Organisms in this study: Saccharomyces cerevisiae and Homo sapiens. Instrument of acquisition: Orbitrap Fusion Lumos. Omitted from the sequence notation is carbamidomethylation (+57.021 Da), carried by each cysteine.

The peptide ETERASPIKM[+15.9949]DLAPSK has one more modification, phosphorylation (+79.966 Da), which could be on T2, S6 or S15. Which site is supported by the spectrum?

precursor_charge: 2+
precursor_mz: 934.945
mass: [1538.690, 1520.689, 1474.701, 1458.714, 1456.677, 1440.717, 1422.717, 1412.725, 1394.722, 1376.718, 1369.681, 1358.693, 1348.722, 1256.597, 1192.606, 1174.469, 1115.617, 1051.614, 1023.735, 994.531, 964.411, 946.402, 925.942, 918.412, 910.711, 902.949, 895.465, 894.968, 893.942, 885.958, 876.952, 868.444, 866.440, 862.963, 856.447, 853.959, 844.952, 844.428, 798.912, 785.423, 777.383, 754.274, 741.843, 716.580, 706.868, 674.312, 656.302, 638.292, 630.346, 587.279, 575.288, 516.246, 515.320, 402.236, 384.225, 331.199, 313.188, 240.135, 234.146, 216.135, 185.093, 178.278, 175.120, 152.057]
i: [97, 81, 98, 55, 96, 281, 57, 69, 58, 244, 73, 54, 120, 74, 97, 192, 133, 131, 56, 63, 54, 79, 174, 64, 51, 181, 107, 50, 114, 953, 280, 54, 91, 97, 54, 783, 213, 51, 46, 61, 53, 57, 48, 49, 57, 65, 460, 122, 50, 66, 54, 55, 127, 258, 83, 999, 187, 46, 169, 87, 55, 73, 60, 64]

S6 accounts for b(4) at 516.246 and b(5) at 587.279, which T2 cannot do. y(2) at 234.146, y(3) at 331.199 and y(4) at 402.236 can be explained by S6 but not by S15. Site: S6. Peptide: ETERAS[+79.9663]PIKM[+15.9949]DLAPSK.

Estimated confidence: almost certain, 99%
Peak assignments: 331.199: y(3), 885.958: p-H3PO4++, 656.302: b(6)-H3PO4, 1440.717: b(13)-H3PO4, 402.236: y(4), 313.188: y(3)-H2O, 902.949: p-CH4SO++, 925.942: p-H2O++, 234.146: y(2), 1115.617: y(10), 1051.614: y(10)-CH4SO, 515.320: y(5), 1474.701: b(13)-CH4SO, 1538.690: b(13), 866.440: b(8)-H3PO4, 216.135: y(2)-H2O, 384.225: y(4)-H2O, 1520.689: b(13)-H2O, 946.402: b(8)-H2O, 1256.597: b(11)-H3PO4, 1369.681: b(12)-H3PO4, 587.279: b(5), 994.531: b(9)-H3PO4, 754.274: b(6), 185.093: internal PS, 516.246: b(4), 964.411: b(8), 777.383: y(7), 630.346: y(6)